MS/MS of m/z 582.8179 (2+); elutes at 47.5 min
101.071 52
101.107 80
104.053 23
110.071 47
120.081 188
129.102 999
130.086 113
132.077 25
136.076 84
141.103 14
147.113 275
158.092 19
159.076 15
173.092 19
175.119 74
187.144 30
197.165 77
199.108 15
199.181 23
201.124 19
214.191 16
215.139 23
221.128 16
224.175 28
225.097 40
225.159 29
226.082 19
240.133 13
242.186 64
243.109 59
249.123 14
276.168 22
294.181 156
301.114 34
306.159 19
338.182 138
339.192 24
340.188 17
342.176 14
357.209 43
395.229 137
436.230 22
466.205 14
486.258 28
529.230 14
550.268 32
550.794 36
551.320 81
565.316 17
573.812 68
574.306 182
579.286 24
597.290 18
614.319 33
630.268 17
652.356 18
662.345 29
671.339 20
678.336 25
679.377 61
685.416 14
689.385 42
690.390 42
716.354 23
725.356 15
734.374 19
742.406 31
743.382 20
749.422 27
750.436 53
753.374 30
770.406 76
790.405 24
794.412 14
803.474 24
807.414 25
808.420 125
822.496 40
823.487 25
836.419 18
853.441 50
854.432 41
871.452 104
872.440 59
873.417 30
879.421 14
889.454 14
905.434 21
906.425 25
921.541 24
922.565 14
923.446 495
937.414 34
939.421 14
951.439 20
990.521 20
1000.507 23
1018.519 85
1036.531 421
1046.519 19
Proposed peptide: KLDEQGVTFK (confident, 99%)
Formula: C52H85N13O17 | Precursor error: +2.2 ppm | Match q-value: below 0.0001 | Order not shown by the fragments: none
Fragment assignments: 147.113 = y1, 294.181 = y2, 395.229 = y3, 551.320 = y5, 679.377 = y6, 340.188 = y6^2+, 808.420 = y7, 923.446 = y8, 1036.531 = y9, 242.186 = b2, 357.209 = b3, 486.258 = b4, 614.319 = b5, 671.339 = b6, 770.406 = b7, 871.452 = b8, 436.230 = b8^2+, 1018.519 = b9, 129.102 = y1-18, 130.086 = y1-17, 276.168 = y2-18, 662.345 = y6-17, 790.405 = y7-18, 905.434 = y8-18, 906.425 = y8-17, 224.175 = b2-18, 225.159 = b2-17, 597.290 = b5-17, 753.374 = b7-17, 853.441 = b8-18, 854.432 = b8-17, 1000.507 = b9-18, 101.107 = a1, 214.191 = a2, 742.406 = a7, 990.521 = a9, 573.812 = p-18^2+, 574.306 = p-17^2+, 201.124 = VT internal, 221.128 = TF-28 internal, 249.123 = TF internal, 101.071 = immonium Q, 120.081 = immonium F

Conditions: Enzyme used for proteolysis: trypsin. Instrument = Orbitrap Exploris 480; fragmentation = HCD.